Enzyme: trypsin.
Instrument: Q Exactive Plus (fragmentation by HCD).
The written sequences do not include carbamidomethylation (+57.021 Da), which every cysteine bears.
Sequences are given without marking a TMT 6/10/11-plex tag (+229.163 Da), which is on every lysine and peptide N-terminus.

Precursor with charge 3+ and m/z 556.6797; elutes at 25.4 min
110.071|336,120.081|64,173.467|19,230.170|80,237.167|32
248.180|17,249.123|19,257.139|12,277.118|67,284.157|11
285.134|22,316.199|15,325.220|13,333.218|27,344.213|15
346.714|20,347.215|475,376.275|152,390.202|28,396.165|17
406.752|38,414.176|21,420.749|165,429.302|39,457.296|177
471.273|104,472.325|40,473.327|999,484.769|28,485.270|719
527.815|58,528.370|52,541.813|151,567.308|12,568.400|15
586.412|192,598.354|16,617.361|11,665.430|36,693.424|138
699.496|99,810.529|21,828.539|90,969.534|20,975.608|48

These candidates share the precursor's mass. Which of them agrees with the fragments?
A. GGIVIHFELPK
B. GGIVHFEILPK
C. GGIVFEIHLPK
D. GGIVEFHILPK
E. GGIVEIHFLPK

Select B (GGIVHFEILPK).

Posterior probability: 99%
Fragment matches:
Imm-H	110.071
Imm-F	120.081
cleaved tag	230.170
y2^2	237.167
int(FE-CO)	249.123
int(HF-CO)	257.139
int(FE)	277.118
int(HF)	285.134
b2	344.213
b5^2	347.215
y1	376.275
int(FEI)	390.202
int(HFE-H2O)	396.165
int(HFE)	414.176
b6^2	420.749
a3	429.302
b3	457.296
y2	473.327
b7^2	485.270
b8^2	541.813
y3-H2O	568.400
y3	586.412
b9^2	598.354
a5	665.430
b5	693.424
y4	699.496
y5-H2O	810.529
y5	828.539
b7	969.534
y6	975.608